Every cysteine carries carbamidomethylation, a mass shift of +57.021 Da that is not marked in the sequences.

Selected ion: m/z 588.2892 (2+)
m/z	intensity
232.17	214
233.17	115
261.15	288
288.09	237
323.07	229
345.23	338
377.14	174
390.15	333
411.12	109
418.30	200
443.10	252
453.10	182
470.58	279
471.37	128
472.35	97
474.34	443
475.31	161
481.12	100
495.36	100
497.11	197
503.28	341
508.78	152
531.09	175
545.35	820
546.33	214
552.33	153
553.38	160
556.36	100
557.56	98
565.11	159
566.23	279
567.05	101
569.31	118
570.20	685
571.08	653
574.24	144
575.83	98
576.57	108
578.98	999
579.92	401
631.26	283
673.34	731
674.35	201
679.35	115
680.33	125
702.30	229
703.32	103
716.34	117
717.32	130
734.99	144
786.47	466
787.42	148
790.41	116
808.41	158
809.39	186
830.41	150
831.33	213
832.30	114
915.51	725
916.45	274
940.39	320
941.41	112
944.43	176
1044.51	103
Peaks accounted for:
m/z 232.17: y2
m/z 345.23: y3
m/z 474.34: y4
m/z 545.35: y5
m/z 673.34: y6
m/z 786.47: y7
m/z 915.51: y8
m/z 1044.51: y9
m/z 261.15: b2
m/z 390.15: b3
m/z 503.28: b4
m/z 631.26: b5
m/z 702.30: b6
m/z 831.33: b7
m/z 944.43: b8
m/z 578.98: precursor-H2O++
m/z 475.31: y4 isotope
m/z 546.33: y5 isotope
m/z 674.35: y6 isotope
m/z 703.32: b6 isotope
m/z 787.42: y7 isotope
m/z 832.30: b7 isotope
m/z 916.45: y8 isotope
Sequences that fit: {"MEELQAELGR": "very high"}
Modified residues: none
Elemental formula: C48H82N14O18S
Monoisotopic mass: 1174.5652 Da
Precursor mass error: -1.2 ppm
Explained intensity: 51%
Bond coverage: 8 of 9
Neutral mass: 1174.564 Da
Order taken from the database: G9-R10

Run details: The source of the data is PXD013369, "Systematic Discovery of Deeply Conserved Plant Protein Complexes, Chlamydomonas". The sample comes from Chlamydomonas reinhardtii. Conditions of this sample: run type: fraction series; material: whole cells; fraction: 50. Protease used: trypsin. Fragmentation used: CID. Fragment masses are of low resolution, good to about 0.5 m/z.